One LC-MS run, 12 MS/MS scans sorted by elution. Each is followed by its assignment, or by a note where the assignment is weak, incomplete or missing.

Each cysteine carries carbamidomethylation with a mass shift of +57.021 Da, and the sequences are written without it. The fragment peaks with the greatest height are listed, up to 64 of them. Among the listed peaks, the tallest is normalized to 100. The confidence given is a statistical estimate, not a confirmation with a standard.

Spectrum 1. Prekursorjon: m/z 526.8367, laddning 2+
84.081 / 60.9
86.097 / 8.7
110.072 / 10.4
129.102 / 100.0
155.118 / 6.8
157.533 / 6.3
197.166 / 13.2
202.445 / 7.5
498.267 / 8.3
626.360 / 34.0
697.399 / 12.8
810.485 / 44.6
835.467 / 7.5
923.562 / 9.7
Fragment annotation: y1-H2O at 129.102 | immonium K-NH3 at 84.081 | y7 at 810.485 | immonium H at 110.072 | y8 at 923.562 | immonium L/I at 86.097
Peptide call: KLRSGLIHK with an M+1 precursor (65%)

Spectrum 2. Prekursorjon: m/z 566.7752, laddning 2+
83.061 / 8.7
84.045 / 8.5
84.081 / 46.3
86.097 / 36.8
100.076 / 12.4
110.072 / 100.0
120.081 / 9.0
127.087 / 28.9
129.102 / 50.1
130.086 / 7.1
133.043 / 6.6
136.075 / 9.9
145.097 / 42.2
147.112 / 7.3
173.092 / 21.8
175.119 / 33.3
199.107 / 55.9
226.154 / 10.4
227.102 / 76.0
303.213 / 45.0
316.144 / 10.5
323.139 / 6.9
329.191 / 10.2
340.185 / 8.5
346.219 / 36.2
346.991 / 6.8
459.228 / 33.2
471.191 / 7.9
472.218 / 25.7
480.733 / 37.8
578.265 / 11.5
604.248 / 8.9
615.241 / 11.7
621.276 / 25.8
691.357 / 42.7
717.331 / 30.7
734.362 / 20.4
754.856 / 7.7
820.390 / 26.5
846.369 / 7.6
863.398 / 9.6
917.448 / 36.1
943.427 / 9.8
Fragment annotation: a2 at 145.097 | y7 2+ at 480.733 | immonium L/I at 86.097 | y2 at 346.219 | y1 at 175.119 | y5-NH3 at 717.331 | y4 at 621.276 | y7-NH3 2+ at 472.218 | b2 at 173.092 | y5 at 734.362 | int PELCD at 615.241 | y2-NH3 at 329.191 | y7-NH3 at 943.427 | y6 at 863.398 | y4-NH3 at 604.248 | immonium E-H2O at 84.045 | int PEL at 340.185 | y6-NH3 at 846.369 | immonium C(cam) at 133.043
Peptide call: ATPELCDK(+43.01)R (90%)
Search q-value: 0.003

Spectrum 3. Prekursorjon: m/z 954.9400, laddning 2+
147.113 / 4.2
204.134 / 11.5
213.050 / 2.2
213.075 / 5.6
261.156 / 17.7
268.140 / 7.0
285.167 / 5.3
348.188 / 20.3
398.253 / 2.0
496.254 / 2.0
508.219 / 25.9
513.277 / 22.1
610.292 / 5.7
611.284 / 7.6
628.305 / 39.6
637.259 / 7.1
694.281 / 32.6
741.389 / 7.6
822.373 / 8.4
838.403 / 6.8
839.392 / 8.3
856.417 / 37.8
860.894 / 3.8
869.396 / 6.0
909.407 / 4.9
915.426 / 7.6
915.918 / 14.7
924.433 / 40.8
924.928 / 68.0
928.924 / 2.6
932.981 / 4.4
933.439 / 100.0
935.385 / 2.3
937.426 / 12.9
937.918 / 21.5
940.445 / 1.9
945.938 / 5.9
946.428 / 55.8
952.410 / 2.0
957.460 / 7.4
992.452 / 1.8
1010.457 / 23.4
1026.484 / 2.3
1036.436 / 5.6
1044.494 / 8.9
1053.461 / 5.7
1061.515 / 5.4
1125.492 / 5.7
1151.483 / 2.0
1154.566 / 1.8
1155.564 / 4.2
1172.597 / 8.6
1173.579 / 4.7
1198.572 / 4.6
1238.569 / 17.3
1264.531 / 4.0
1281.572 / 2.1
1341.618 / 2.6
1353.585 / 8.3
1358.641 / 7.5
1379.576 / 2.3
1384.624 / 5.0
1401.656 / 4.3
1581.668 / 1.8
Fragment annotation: p-NH3 2+ at 946.428 | b5 at 628.305 | b7 at 856.417 | y7 at 694.281 | y5 at 508.219 | b4 at 513.277 | y4 at 348.188 | y3 at 261.156 | y2 at 204.134 | b9 at 1044.494 | b7-NH3 at 839.392 | b5-NH3 at 611.284 | b6 at 741.389 | b8 at 957.460 | y6 at 637.259 | b2-NH3 at 268.140 | b7-H2O at 838.403 | p-H2O 2+ at 945.938 | b5-H2O at 610.292 | y10 at 1053.461 | y10-NH3 at 1036.436 | b2 at 285.167 | b12-NH3 at 1384.624 | b10-NH3 at 1198.572 | b12 at 1401.656 | y1 at 147.113 | b9-H2O at 1026.484 | y9-NH3 at 935.385 | y13-NH3 at 1379.576 | y12 at 1281.572 | b3 at 398.253 | y9 at 952.410 | b4-NH3 at 496.254 | b8-NH3 at 940.445
Peptide call: QRLDDLDTSK(+43.01)GECSGGK (90%)
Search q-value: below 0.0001

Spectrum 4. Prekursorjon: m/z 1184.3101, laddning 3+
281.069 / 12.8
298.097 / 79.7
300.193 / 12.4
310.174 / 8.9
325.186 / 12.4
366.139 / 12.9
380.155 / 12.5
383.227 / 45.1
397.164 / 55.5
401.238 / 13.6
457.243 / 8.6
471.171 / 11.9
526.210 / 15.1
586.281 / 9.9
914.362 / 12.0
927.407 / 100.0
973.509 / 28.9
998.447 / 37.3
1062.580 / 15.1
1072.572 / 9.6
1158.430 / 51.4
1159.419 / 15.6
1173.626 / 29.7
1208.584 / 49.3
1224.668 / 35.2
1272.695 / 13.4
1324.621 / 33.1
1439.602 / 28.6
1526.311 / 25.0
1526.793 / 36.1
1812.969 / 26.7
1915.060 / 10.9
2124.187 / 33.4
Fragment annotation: b4-H2O at 383.227 | y24 2+ at 1224.668 | y21 at 2124.187 | y12 at 1173.626 | y10 at 973.509 | y18 at 1812.969 | b32 2+ at 1526.311 | y21 2+ at 1062.580 | b4 at 401.238 | y13 at 1272.695 | int QPV at 325.186 | b3 at 300.193 | y11 at 1072.572
Peptide call: TVVTVTGGTGTQPVQPITPDKTVVTVTGGTGTQPVR with an M+1 precursor (85%) or TVVTVTGGTGTQ(+0.98)PVQPITPDKTVVTVTGGTGTQPVR (5%)
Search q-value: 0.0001

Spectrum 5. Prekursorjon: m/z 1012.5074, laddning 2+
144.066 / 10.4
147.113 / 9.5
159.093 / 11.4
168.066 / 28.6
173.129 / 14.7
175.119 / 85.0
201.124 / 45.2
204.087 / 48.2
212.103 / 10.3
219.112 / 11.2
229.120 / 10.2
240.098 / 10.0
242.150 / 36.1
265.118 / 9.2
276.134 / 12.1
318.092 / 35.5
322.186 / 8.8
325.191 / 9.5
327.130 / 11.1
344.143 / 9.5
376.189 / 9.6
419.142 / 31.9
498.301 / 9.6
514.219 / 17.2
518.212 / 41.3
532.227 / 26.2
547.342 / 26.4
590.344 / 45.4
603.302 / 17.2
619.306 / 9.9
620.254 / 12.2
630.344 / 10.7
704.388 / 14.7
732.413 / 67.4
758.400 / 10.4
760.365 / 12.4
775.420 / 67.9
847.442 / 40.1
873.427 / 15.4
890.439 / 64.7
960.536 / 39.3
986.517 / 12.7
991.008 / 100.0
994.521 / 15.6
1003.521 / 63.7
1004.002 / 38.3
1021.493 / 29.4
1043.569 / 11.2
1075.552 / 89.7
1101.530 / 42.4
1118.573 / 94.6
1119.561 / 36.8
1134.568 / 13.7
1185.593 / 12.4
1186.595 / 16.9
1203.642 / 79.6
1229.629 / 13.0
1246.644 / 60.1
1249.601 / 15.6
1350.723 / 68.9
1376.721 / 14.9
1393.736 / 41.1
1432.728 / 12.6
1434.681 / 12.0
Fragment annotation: y9 at 1118.573 | y1 at 175.119 | y6 at 775.420 | y7 at 890.439 | y8 at 1003.521 | y10 at 1246.644 | y4 at 590.344 | b2 at 201.124 | y9-NH3 at 1101.530 | b5 at 518.212 | y11 at 1393.736 | p-NH3 2+ at 1004.002 | int SDD at 318.092 | int TSDD at 419.142 | b9 at 1021.493 | b11 at 1249.601 | y7-NH3 at 873.427 | y11-NH3 at 1376.721 | a2 at 173.129 | y5 at 704.388 | b10 at 1134.568 | y10-NH3 at 1229.629 | y8-NH3 at 986.517 | b7-H2O at 760.365 | b13 at 1434.681 | y6-NH3 at 758.400 | int NP at 212.103 | int DL at 229.120 | int DLF at 376.189 | int DDL at 344.143 | y2 at 322.186
Peptide call: VTSDDLFKDIDANPK(+43.01)FR (90%)
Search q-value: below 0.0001

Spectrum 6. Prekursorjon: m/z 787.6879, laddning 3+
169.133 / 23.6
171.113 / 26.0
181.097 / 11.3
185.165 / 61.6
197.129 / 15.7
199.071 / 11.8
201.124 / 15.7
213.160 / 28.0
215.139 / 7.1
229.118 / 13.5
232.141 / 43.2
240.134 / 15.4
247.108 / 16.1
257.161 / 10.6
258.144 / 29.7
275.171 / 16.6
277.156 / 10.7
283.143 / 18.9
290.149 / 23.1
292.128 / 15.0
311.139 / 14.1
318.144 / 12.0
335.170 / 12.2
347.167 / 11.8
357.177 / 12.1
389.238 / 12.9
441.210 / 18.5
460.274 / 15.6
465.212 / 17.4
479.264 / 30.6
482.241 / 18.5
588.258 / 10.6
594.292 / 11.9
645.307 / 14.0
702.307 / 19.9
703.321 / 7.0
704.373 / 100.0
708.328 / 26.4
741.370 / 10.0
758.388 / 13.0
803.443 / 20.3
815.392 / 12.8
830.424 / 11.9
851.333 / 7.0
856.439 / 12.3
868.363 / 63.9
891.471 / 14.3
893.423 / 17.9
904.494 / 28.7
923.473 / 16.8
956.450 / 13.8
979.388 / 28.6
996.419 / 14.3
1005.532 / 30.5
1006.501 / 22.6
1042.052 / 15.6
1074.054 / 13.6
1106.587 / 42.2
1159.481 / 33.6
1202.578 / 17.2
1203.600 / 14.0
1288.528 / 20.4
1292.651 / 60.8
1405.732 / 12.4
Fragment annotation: y7 at 868.363 | y9 at 1159.481 | y4 at 479.264 | y2-NH3 at 258.144 | y8-NH3 at 979.388 | y6 at 708.328 | y10 at 1288.528 | b3 at 482.241 | b3-NH3 at 465.212 | b9 at 1202.578 | y2 at 275.171 | y4 2+ at 240.134 | y8 at 996.419 | b4 at 645.307 | b7-H2O at 956.450 | b5 at 758.388 | b2 at 335.170 | b2-NH3 at 318.144 | y5 at 594.292 | y2-H2O at 257.161 | b5-NH3 at 741.370 | y7-NH3 at 851.333
Peptide call: K(+43.01)YFYLDTVEYQCNDGFQK (50%) or (+43.01)-KYFYLDTVEYQCNDGFQK (40%)

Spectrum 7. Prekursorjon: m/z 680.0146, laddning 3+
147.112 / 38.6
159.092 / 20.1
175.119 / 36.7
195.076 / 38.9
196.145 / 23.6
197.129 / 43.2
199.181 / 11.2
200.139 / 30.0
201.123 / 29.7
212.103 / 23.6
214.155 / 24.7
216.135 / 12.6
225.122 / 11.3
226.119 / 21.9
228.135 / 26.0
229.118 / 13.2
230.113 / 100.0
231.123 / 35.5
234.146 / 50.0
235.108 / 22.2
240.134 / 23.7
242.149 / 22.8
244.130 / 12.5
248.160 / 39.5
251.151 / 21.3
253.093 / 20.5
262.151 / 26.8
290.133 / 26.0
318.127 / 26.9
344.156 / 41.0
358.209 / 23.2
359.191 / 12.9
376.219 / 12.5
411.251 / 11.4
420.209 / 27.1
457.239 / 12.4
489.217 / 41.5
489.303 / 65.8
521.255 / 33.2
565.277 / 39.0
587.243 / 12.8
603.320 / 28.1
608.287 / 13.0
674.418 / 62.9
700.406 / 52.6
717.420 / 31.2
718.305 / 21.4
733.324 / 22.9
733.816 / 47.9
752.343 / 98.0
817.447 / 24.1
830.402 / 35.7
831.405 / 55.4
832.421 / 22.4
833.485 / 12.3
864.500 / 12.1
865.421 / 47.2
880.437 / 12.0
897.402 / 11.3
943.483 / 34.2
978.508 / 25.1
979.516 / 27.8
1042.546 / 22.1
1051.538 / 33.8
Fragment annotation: b2 at 230.113 | y4 at 489.303 | b7 at 831.405 | y6-NH3 at 700.406 | b3 at 344.156 | y2 at 248.160 | y1 at 147.112 | b9-H2O 2+ at 521.255 | y6 at 717.420 | y8 at 979.516 | b2-H2O at 212.103 | y3-H2O at 358.209 | y3-NH3 at 359.191 | y3 at 376.219 | b4 at 457.239 | y7 at 864.500
Peptide call: TQNIKDMLDDFGK(+43.01)LQTK (80%)

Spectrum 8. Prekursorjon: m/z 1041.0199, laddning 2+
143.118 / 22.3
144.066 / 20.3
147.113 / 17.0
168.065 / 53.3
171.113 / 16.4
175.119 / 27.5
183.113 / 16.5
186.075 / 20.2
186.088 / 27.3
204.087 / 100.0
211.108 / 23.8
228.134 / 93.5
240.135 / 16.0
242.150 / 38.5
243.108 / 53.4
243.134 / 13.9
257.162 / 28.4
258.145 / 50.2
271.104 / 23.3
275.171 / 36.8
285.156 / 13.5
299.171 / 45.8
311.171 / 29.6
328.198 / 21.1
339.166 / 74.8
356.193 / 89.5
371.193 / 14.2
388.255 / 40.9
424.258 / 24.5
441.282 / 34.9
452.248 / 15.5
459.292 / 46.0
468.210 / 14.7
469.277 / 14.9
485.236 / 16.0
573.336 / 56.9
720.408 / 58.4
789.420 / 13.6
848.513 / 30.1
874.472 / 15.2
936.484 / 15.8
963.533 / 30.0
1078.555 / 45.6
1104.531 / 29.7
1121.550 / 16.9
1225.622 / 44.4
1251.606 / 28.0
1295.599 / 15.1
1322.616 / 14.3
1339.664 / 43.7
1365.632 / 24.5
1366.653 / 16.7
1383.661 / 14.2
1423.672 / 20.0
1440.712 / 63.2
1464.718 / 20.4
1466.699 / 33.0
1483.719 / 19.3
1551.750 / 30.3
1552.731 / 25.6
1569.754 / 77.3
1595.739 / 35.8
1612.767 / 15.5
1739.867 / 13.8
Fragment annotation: none
Peptide call: no reliable match

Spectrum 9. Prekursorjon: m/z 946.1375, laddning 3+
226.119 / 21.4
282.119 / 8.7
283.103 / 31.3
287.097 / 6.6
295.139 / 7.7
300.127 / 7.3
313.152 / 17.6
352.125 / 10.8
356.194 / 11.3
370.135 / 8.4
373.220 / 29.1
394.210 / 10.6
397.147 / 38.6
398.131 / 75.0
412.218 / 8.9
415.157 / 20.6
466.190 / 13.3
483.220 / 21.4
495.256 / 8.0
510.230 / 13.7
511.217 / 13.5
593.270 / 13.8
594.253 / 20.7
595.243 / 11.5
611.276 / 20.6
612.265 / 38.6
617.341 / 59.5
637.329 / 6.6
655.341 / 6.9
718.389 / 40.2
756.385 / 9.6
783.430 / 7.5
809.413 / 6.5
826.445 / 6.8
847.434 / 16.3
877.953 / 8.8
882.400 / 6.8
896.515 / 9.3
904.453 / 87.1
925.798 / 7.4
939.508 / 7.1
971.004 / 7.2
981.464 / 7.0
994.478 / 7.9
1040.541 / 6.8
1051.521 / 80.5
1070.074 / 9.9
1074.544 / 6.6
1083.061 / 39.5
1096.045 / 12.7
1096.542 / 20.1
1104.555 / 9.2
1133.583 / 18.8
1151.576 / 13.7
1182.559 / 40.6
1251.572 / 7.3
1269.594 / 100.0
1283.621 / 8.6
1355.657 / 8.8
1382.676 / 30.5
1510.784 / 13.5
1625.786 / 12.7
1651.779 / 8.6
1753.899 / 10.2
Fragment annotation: none
Peptide call: no confident match

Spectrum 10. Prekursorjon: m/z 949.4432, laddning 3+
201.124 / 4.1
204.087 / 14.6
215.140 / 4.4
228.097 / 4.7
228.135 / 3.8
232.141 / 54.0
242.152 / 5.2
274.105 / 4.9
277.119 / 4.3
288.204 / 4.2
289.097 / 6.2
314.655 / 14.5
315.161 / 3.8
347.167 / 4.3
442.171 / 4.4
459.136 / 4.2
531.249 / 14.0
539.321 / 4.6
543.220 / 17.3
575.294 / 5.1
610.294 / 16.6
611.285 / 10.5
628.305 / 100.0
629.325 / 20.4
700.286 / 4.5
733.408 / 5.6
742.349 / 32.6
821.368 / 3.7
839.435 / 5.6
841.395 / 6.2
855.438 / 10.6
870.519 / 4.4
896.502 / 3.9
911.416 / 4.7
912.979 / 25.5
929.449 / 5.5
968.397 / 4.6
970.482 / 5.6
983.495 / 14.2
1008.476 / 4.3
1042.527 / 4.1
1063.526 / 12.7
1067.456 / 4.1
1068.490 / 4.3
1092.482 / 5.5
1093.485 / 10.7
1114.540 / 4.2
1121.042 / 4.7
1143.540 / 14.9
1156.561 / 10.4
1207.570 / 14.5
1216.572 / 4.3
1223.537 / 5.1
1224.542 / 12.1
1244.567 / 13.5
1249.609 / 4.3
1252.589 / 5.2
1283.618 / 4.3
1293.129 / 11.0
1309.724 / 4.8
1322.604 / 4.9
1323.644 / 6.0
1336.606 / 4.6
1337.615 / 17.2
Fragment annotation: y6 at 628.305 | y2 at 232.141 | y7 at 742.349 | b5-H2O at 543.220 | y24 2+ at 1337.615 | y6-H2O at 610.294 | y11 at 1143.540 | y6 2+ at 314.655 | y10 at 983.495 | y5 at 531.249 | y12 at 1244.567 | y8 at 855.438 | y6-NH3 at 611.285 | int QC at 289.097 | int LQ at 242.152 | b3 at 274.105 | int PVTLQ at 539.321 | int TL at 215.140 | b4-H2O at 442.171 | y3 at 347.167 | int VT at 201.124 | int LN at 228.135
Peptide call: DGTWTPVTLQCTELTCGALNPPSN(+0.98)GR (90%)
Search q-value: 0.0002

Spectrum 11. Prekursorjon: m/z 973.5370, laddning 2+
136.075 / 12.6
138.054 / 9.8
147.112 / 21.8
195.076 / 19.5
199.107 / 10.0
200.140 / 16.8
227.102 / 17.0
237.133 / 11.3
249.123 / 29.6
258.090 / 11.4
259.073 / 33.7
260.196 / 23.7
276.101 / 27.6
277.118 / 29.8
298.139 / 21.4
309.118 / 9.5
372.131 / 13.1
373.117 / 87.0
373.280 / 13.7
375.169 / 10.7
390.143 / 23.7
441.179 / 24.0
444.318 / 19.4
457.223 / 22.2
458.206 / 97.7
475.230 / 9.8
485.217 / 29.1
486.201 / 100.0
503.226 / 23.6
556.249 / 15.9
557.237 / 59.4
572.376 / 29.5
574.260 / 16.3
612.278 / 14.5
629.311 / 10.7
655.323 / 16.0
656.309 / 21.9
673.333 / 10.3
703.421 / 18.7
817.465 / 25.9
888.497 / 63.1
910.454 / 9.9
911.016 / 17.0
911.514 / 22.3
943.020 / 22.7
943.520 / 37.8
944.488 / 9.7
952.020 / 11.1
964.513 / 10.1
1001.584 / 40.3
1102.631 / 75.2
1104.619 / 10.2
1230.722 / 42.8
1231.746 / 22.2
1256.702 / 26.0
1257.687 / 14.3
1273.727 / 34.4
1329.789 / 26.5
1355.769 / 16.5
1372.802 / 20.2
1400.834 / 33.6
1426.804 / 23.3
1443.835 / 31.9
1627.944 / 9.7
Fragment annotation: b4-NH3 at 486.201 | b3-NH3 at 373.117 | y11 at 1102.631 | y9 at 888.497 | b5-NH3 at 557.237 | y10 at 1001.584 | y12 at 1273.727 | b2-NH3 at 259.073 | y14 at 1443.835 | y6 at 572.376 | b4-H2O at 485.217 | b2 at 276.101 | y12-NH3 at 1256.702 | y8 at 817.465 | b3 at 390.143 | y2 at 260.196 | b4 at 503.226 | y14-NH3 at 1426.804 | b6-NH3 at 656.309 | y1 at 147.112 | y13 at 1372.802 | y4 at 444.318 | y7 at 703.421 | y13-NH3 at 1355.769 | b5 at 574.260 | b6-H2O at 655.323 | b5-H2O at 556.249 | y3 at 373.280 | b3-H2O at 372.131 | b2-H2O at 258.090 | int M(+15.99)NI at 375.169 | b6 at 673.333 | p-H2O 2+ at 964.513 | a4 at 475.230
Peptide call: QM(+15.99)NIAVK(+43.01)TIANMGAALIK (90%)
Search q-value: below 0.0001

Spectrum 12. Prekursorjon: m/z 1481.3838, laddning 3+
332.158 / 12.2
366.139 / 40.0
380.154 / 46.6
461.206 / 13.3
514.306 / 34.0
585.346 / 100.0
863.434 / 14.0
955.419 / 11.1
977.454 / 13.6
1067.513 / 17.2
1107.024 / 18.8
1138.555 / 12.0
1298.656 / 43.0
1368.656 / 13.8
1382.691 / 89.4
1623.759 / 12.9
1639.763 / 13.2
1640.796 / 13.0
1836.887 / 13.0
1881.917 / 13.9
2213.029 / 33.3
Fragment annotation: y5 at 585.346 | y12 at 1382.691 | y4 at 514.306 | y19 at 2213.029 | y19 2+ at 1107.024 | y9 at 1067.513 | y7 at 863.434 | y16 at 1881.917 | y14 at 1639.763 | y32 2+ at 1836.887 | int PYA at 332.158 | y10 at 1138.555 | b8 at 955.419
Peptide call: VMDQPPTWGN(+0.98)VYSVQGNLQLPYAEIQEPFAGFYDAPNKR with an M+1 precursor (35%) or VMDQPPTWGNVYSVQGN(+0.98)LQLPYAEIQEPFAGFYDAPNKR with an M+1 precursor (30%) or VMDQPPTWGNVYSVQGNLQLPYAEIQEPFAGFYDAPNKR with an M+2 precursor (10%) or VMDQPPTWGNVYSVQGNLQ(+0.98)LPYAEIQEPFAGFYDAPNKR with an M+1 precursor (10%)

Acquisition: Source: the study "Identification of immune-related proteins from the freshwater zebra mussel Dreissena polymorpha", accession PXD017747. Source organism: Dreissena polymorpha. Digestion protease: trypsin. Acquisition was done on Q Exactive HF.